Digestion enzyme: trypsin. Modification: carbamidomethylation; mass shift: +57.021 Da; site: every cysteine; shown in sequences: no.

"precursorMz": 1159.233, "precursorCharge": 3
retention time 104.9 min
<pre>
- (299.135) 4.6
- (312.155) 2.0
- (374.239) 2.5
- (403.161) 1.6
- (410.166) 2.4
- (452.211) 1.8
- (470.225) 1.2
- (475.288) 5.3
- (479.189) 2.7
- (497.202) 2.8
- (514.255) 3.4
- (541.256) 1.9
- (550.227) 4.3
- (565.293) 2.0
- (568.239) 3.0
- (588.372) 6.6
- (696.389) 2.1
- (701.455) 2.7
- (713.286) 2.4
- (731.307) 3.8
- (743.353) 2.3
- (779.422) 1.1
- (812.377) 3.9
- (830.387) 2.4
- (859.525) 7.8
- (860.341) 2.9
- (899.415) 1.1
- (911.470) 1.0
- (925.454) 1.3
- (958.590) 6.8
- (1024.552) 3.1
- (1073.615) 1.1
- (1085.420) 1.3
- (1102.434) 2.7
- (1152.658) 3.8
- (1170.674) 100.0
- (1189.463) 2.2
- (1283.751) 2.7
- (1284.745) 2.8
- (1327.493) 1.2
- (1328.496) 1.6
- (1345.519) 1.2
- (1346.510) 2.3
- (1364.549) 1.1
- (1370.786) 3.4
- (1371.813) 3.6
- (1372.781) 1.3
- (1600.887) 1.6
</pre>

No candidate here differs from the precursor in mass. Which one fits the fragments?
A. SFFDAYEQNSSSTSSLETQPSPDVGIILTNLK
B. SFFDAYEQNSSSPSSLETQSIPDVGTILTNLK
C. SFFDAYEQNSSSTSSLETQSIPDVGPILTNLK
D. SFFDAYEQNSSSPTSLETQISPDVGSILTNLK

B. For the b and y ions, the match counts are 10 for A, 16 for B, 10 for C and 10 for D.

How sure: high
What each peak is:
1170.674,y11
859.525,y8
958.590,y9
588.372,y5
475.288,y4
550.227,b5-18
1152.658,y11-18
731.307,b6
1370.786,y13
568.239,b5
860.341,b7
1284.745,y12+i
497.202,b4
1283.751,y12
479.189,b4-18
701.455,y6
1102.434,b9
374.239,y3
713.286,b6-18
1346.510,b12-17
1189.463,b10
312.155,int(PDV)
1085.420,b9-17
470.225,int(PDVGT)
1345.519,b12-18
1073.615,y10